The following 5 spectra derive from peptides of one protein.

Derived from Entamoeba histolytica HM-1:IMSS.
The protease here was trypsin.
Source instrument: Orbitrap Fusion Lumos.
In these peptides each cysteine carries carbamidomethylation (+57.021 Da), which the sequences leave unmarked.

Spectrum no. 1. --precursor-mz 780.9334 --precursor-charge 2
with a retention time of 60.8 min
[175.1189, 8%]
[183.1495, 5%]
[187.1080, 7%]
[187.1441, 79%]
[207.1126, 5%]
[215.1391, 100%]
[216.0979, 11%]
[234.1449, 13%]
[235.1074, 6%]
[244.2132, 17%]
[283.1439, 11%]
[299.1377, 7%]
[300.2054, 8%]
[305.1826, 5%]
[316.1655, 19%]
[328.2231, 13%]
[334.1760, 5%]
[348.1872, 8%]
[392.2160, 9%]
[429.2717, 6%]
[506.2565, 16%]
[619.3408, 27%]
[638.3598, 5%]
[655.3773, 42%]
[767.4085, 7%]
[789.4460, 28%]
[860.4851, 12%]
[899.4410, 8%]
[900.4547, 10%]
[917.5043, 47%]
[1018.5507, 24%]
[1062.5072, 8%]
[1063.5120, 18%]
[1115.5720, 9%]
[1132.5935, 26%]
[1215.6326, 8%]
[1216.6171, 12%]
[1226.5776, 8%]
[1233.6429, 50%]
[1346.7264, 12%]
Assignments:
ion	m/z
y2+	234.1449
y3+	305.1826
y4+	392.2160
y5+	506.2565
y6+	619.3408
y8+	789.4460
y9+	860.4851
y10+	917.5043
y11+	1018.5507
y12+	1132.5935
y13+	1233.6429
y14+	1346.7264
b2+	215.1391
b3+	328.2231
b4+	429.2717
y12-NH3+	1115.5720
y13-H2O+	1215.6326
y13-NH3+	1216.6171
a2+	187.1441
int. TN	216.0979
Possible peptides:
* TLITNTGAGILNSASK, very strong
Probable second peptide in the scan: VSFYYDEPPINSK (2+), giving b2+ 187.1080, b3+ 334.1760, y3+ 348.1872, y6+ 655.3773, y8+ 899.4410, y9+ 1062.5072

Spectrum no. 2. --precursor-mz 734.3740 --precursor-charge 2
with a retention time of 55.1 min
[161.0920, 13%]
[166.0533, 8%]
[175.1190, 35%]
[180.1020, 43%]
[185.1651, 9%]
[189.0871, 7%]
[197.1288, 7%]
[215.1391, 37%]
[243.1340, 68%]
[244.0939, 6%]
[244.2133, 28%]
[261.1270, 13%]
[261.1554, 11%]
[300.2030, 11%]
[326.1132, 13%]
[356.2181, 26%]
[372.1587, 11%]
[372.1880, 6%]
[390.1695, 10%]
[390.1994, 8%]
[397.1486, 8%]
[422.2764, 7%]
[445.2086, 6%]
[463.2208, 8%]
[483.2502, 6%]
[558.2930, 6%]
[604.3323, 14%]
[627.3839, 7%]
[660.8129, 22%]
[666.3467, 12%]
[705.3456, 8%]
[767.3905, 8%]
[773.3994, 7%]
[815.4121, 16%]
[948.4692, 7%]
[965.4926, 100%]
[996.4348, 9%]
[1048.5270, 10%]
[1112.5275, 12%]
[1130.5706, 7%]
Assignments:
ion	m/z
y2+	261.1554
y3+	390.1994
y5+	604.3323
y6+	767.3905
y8+	965.4926
y8++	483.2502
y9+	1112.5275
b2+	243.1340
b3+	356.2181
y3-H2O+	372.1880
y8-NH3+	948.4692
y9-CH4SO+	1048.5270
a2+	215.1391
int. EN	244.0939
int. IM[+15.9949]	261.1270
int. EIM[+15.9949]-H2O	372.1587
int. EIM[+15.9949]	390.1695
int. PTYT	463.2208
int. PTYTIE	705.3456
Possible peptides:
* IEIM[+15.9949]PTYTIENK, very strong

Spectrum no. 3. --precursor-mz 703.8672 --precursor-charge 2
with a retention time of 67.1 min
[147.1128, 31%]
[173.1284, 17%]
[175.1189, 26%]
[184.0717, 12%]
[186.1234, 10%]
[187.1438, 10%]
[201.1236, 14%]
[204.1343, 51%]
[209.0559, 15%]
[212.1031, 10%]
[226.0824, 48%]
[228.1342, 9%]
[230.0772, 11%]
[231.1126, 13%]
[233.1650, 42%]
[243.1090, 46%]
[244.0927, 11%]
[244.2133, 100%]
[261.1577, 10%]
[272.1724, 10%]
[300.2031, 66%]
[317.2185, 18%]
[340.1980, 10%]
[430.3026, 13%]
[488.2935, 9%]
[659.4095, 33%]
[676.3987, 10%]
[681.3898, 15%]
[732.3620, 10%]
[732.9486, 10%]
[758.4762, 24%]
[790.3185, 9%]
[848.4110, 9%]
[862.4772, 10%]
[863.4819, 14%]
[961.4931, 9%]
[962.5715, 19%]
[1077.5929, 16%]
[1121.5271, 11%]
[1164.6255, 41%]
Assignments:
ion	m/z
y1+	147.1128
y2+	204.1343
y3+	317.2185
y4+	430.3026
y6+	659.4095
y7+	758.4762
y9+	962.5715
y10+	1077.5929
y11+	1164.6255
b2+	243.1090
y2-H2O+	186.1234
b2-NH3+	226.0824
Possible peptides:
* NQSDGFVTQLIGK, very strong

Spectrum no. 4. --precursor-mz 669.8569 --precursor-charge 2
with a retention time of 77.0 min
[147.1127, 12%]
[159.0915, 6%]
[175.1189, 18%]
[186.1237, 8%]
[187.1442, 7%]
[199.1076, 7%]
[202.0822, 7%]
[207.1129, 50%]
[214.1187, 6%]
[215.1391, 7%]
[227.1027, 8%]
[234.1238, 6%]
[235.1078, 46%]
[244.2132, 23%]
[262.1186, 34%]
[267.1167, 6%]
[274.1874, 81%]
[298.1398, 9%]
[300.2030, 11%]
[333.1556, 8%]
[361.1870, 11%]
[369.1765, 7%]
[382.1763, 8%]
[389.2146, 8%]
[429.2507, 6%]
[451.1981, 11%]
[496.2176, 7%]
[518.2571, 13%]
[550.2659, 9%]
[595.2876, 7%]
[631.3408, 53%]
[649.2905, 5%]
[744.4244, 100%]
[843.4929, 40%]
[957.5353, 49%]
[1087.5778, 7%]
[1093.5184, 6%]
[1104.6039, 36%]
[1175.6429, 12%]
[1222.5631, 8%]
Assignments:
ion	m/z
y1+	175.1189
y2+	274.1874
y3+	389.2146
y4+	518.2571
y5+	631.3408
y6+	744.4244
y7+	843.4929
y8+	957.5353
y9+	1104.6039
y10+	1175.6429
b2+	235.1078
b3+	382.1763
b4+	496.2176
b5+	595.2876
y9-NH3+	1087.5778
a2+	207.1129
int. NV-CO	186.1237
int. NV	214.1187
int. FN-CO	234.1238
int. FN	262.1186
int. AFN	333.1556
int. FNV	361.1870
Possible peptides:
* YAFNVILEDVR, very strong

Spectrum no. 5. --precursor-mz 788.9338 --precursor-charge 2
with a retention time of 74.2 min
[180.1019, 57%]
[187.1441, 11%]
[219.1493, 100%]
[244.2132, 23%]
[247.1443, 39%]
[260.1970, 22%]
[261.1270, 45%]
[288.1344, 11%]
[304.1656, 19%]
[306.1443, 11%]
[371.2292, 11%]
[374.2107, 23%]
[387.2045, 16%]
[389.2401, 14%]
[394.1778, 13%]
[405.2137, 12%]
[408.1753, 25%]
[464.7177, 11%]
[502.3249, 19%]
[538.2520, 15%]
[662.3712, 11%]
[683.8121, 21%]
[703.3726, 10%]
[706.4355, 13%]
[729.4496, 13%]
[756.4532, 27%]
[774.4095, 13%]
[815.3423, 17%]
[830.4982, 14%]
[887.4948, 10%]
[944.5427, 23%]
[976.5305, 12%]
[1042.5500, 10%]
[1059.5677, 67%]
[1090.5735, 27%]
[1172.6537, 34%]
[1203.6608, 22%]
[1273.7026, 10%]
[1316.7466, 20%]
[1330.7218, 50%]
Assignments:
ion	m/z
y2+	260.1970
y3+	389.2401
y4+	502.3249
y6+	729.4496
y7+	830.4982
y8+	944.5427
y9+	1059.5677
y10+	1172.6537
y11+	1273.7026
y12+	1330.7218
b2+	247.1443
b3+	304.1656
b4+	405.2137
y3-H2O+	371.2292
y9-NH3+	1042.5500
b4-H2O+	387.2045
a2+	219.1493
int. FGT-H2O	288.1344
int. FGT	306.1443
Possible peptides:
* VFGTIDNTNLLELK, very strong

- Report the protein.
  Chorein, putative (EHI_067970, C4LTZ3).